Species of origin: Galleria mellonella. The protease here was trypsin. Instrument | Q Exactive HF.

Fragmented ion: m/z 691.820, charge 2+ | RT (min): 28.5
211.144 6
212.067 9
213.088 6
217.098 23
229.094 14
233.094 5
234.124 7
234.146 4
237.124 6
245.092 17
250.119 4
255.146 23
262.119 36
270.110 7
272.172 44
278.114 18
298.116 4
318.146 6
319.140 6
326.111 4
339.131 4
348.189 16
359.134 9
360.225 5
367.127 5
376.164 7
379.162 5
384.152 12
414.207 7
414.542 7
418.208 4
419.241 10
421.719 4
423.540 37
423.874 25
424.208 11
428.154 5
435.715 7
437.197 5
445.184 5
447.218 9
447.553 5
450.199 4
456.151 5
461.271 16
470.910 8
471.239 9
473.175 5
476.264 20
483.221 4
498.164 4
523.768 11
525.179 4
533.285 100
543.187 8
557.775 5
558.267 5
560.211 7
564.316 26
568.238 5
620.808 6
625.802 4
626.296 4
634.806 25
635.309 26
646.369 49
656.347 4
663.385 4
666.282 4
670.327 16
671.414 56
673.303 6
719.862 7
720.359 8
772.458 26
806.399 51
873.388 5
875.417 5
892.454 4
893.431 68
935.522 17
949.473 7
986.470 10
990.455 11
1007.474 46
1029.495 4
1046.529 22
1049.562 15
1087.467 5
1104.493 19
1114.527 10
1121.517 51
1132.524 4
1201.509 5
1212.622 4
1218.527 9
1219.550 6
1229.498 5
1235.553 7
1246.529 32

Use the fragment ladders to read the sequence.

The precursor ion at m/z 691.820 carries charge 2+, so its neutral mass is 1381.625 Da.

The y-ion series, read from the C-terminus, with a start of 19.018 (water plus a proton):
y2 272.172: +253.154 = possibly P + R
y3 419.241: +147.069 = F
y4 476.264: +57.023 = G
y5 533.285: +57.021 = G
y6 646.369: +113.084 = L/I
y7 806.399: +160.030 = C(+57.02)
y8 893.431: +87.032 = S
y9 1007.474: +114.043 = N
y10 1121.517: +114.043 = N
y11 1235.553: +114.036 = N
Last y -> MH+ (whole peptide): 147.08 = F

b series, read from the N-terminus, starting from a proton (1.007):
b2 262.119: +261.112 = possibly F + N
b3 376.164: +114.045 = N

These steps get as far as FNNNSC[Carbamidomethyl]LGGF[253.154], leaving the gaps open. L stands for leucine or isoleucine, which have the same mass.

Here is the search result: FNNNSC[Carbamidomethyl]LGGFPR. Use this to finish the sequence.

- PR: calculated 253.154, observed 253.154
Peptide mass: 1381.620 Da (calculated).

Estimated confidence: confident
Interpreted peaks:
229.09 → internal NN
234.12 → a2
245.09 → b2-NH3
255.15 → y2-NH3
262.12 → b2
272.17 → y2
359.13 → b3-NH3
376.16 → b3
419.24 → y3
447.22 → y8²⁺
473.18 → b4-NH3
476.26 → y4
533.29 → y5
560.21 → b5-NH3
646.37 → y6
806.40 → y7
875.42 → y8-H2O
893.43 → y8
990.46 → y9-NH3
1007.47 → y9
1104.49 → y10-NH3
1121.52 → y10
1218.53 → y11-NH3
1235.55 → y11